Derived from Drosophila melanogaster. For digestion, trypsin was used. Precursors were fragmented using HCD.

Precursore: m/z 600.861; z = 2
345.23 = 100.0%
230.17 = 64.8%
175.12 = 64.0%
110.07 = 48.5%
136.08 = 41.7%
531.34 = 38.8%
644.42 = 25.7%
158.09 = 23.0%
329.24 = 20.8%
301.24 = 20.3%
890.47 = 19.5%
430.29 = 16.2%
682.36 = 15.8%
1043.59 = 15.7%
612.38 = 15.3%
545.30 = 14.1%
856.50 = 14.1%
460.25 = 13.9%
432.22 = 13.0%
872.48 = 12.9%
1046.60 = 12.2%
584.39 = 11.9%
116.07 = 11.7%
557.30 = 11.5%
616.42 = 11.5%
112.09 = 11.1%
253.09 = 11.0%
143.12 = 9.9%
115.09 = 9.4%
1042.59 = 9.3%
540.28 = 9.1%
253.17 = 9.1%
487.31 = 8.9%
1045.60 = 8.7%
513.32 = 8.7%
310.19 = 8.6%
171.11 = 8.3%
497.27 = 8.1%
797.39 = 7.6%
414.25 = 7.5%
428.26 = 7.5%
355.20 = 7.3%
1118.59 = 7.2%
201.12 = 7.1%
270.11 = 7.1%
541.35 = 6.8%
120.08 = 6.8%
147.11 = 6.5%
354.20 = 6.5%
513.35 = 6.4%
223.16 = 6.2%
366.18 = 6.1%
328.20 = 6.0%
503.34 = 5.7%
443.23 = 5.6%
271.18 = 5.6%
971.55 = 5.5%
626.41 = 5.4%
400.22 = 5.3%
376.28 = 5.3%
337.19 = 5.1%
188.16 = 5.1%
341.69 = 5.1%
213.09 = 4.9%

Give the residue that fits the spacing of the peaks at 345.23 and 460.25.
Gap of 115.02 observed, consistent with residue mass 115.03 for asparagine (N) with deamidation.

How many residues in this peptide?
9 residues long.

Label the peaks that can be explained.
345.23 → y3
230.17 → tag ion
175.12 → y1
531.34 → b3
644.42 → b4
158.09 → y1-NH3
329.24 → b1
301.24 → a1
430.29 → b2
856.50 → b6
460.25 → y4
872.48 → y8
557.30 → y5
616.42 → a4
112.09 → immonium R-NH3
143.12 → internal-GL-CO
540.28 → y5-NH3
513.32 → b3-H2O
171.11 → internal-GL
270.11 → internal-PN[+0.9840]G
328.20 → y3-NH3
503.34 → a3
443.23 → y4-NH3
271.18 → y2-NH3
626.41 → b4-H2O
213.09 → internal-PN[+0.9840]

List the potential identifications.
* [+229.1629]-VTTLPN[+0.9840]GLR | 0.99

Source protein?
Mitochondrial-processing peptidase subunit alpha (Mppa, Q7K3W2), residues 96 to 104.

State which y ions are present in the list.
y1, y3, y4, y5 and y8.

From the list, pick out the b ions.
b1, b2, b3, b4 and b6.

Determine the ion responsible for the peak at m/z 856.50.
m/z 856.50 = b6; the first 6 residues (VTTLPN), charge 1+.